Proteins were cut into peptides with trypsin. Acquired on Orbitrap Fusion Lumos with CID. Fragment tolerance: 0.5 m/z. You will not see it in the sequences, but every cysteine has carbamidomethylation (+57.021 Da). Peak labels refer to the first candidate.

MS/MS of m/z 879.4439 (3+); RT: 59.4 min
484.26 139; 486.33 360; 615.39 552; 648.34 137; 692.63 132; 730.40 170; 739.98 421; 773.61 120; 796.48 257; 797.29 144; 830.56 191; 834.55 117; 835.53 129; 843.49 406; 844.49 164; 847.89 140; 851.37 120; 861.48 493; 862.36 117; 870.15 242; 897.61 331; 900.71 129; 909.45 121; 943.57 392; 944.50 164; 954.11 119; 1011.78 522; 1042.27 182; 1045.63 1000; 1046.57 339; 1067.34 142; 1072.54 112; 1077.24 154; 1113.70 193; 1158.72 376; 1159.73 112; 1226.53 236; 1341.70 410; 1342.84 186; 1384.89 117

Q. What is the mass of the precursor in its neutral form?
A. The expression (m/z − 1.00728) × 3 evaluates to 2635.310 Da.

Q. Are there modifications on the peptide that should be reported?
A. The answer is no.

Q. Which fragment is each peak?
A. 486.33 is y4, 615.39 is y5 +E, 730.40 is y6 +D, 843.49 is y7 +L, 1045.63 is y9 +SD, 1158.72 is y10 +L, 648.34 is y11++ +H, 847.89 is y15++, 1077.24 is y20++, 484.26 is b4, 943.57 is b9, 1113.70 is b11 +VA, 1226.53 is b12 +L, 1341.70 is b13 +D, 739.98 is b14++ +H, 796.48 is b15++ +L, 897.61 is b17++ +SD, 954.11 is b18++ +L, 1011.78 is b19++ +D, 844.49 is y7 isotope, 944.50 is b9 isotope, 1046.57 is y9 isotope, 1159.73 is y10 isotope, 1342.84 is b13 isotope

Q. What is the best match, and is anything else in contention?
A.
1. VRLDEGGTDVALDHLSDLDEPLTR	99%

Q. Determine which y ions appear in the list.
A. y4, y5, y6, y7, y9, y10, y11, y15 and y20.